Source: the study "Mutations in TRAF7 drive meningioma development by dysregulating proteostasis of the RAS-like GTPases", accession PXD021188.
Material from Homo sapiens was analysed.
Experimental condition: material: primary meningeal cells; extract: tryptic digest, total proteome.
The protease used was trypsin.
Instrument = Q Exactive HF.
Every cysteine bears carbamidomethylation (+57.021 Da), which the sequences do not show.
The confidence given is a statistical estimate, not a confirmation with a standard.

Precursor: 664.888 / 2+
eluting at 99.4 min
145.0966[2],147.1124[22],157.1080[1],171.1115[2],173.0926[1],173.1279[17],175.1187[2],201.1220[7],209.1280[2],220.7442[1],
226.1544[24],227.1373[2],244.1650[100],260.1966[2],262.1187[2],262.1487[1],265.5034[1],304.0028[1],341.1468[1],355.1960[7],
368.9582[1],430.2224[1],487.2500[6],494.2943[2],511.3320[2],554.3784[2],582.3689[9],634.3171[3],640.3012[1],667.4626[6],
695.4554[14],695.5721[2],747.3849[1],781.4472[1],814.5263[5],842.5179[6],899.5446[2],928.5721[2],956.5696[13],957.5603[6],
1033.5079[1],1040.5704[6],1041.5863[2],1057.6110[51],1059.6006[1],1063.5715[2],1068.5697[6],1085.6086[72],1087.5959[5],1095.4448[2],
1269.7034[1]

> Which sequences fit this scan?
RGLALALFGGEPK
Confidence: 99%
Alternatives: none found

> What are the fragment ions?
147.1124 -> y_1 | 171.1115 -> int(GL) | 226.1544 -> y_2-H2O | 227.1373 -> y_2-NH3 | 244.1650 -> y_2 | 262.1187 -> int(FGG) | 341.1468 -> int(GGEP) | 355.1960 -> y_3-H2O | 487.2500 -> y_5 | 511.3320 -> b_5 | 554.3784 -> a_6 | 582.3689 -> b_6 | 634.3171 -> y_6 | 667.4626 -> a_7 | 695.4554 -> b_7 | 814.5263 -> a_8 | 842.5179 -> b_8 | 899.5446 -> b_9 | 928.5721 -> a_10 | 956.5696 -> b_10 | 1057.6110 -> a_11 | 1085.6086 -> b_11

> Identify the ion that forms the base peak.
m/z 244.1650 is due to y_2, that is, the last 2 residues (PK), charge 1+.